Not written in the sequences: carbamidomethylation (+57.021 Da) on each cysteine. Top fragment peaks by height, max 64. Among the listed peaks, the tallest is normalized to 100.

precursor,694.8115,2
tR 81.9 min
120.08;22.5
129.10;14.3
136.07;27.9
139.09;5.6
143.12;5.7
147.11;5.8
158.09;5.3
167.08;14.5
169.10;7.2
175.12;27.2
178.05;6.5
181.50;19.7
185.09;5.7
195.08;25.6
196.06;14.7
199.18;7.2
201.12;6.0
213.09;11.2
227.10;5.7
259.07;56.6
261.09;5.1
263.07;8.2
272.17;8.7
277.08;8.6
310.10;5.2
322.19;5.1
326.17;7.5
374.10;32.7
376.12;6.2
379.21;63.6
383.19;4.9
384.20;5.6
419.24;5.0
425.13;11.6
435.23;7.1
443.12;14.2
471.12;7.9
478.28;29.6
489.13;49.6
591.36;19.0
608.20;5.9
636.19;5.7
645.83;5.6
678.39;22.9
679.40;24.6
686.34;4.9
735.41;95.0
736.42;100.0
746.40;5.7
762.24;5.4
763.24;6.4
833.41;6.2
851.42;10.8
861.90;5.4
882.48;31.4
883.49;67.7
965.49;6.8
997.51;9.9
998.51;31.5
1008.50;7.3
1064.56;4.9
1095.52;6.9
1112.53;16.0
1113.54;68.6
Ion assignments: y1 +R (175.12); y2 +F (322.19); y3 +G (379.21); y4 +V (478.28); y5 +L (591.36); y6 +S (678.39); y7 +G (735.41); y8 +F (882.48); y9 +D (997.51); y10 +D (1112.53); b2 +EM[+15.9949] (277.08); y1-NH3 (158.09); y10-NH3 (1095.52); b2-CH4SO (213.09); b2-H2O (259.07); b3-H2O (374.10); b4-H2O (489.13); b5-H2O (636.19); int(SL) (201.12); int(M[+15.9949]D) (263.07); immonium F (120.08)
Top candidate: EM[+15.9949]DDFGSLVGFR
Confidence in the match: firm
Runners-up: none in contention
Mass error: +0.5 ppm | Intensity explained: 46% | Bond coverage: 10 of 11 | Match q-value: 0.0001 | Source protein: starch synthase (KIW84_052370, A0A9D4WNH1) | Protein's organism: Pisum sativum | Order taken from the database: E1-M2

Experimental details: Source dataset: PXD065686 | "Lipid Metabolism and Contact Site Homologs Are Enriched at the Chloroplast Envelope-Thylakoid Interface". The sample material stems from Lathyrus oleraceus. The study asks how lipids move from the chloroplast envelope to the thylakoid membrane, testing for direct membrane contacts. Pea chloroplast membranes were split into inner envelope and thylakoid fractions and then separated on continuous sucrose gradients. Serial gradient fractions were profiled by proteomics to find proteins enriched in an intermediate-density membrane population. Enzyme used for proteolysis: trypsin. Spectra from Orbitrap Eclipse.